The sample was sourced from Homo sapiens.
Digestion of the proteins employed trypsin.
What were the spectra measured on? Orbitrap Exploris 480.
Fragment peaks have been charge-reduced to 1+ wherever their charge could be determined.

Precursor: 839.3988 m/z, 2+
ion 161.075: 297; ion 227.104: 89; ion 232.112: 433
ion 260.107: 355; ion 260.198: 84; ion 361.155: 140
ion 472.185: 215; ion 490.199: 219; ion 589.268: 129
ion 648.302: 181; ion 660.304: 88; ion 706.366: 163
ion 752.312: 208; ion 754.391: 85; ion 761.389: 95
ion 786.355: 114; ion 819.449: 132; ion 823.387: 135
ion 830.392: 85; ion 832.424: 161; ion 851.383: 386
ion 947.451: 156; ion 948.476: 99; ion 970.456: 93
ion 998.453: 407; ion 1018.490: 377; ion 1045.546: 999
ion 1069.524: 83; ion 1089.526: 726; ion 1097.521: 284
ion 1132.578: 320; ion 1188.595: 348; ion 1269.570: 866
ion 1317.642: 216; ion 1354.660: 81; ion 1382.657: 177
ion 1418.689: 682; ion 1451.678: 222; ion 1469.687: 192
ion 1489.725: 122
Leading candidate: (+57.02)-MATEVAADALGEEWK - low; alternatively M(+57.02)ATEVAADALGEEWK - low
From protein: Small ribosomal subunit protein eS6 (RPS6, P62753)
Residues: 32-46
Species: Homo sapiens
Measured neutral mass: 1676.783 Da
What each peak is for the first candidate:
ion 161.075: 297 <a1>; ion 227.104: 89 <n/a>; ion 232.112: 433 <a2>
ion 260.107: 355 <b2>; ion 260.198: 84 <n/a>; ion 361.155: 140 <b3>
ion 472.185: 215 <b4-H2O>; ion 490.199: 219 <b4>; ion 589.268: 129 <b5>
ion 648.302: 181 <y5>; ion 660.304: 88 <b6>; ion 706.366: 163 <n/a>
ion 752.312: 208 <n/a>; ion 754.391: 85 <n/a>; ion 761.389: 95 <y6>
ion 786.355: 114 <n/a>; ion 819.449: 132 <n/a>; ion 823.387: 135 <n/a>
ion 830.392: 85 <p-H2O++>; ion 832.424: 161 <y7>; ion 851.383: 386 <n/a>
ion 947.451: 156 <y8>; ion 948.476: 99 <n/a>; ion 970.456: 93 <n/a>
ion 998.453: 407 <n/a>; ion 1018.490: 377 <y9>; ion 1045.546: 999 <n/a>
ion 1069.524: 83 <n/a>; ion 1089.526: 726 <y10>; ion 1097.521: 284 <n/a>
ion 1132.578: 320 <n/a>; ion 1188.595: 348 <y11>; ion 1269.570: 866 <n/a>
ion 1317.642: 216 <y12>; ion 1354.660: 81 <n/a>; ion 1382.657: 177 <n/a>
ion 1418.689: 682 <y13>; ion 1451.678: 222 <n/a>; ion 1469.687: 192 <n/a>
ion 1489.725: 122 <y14>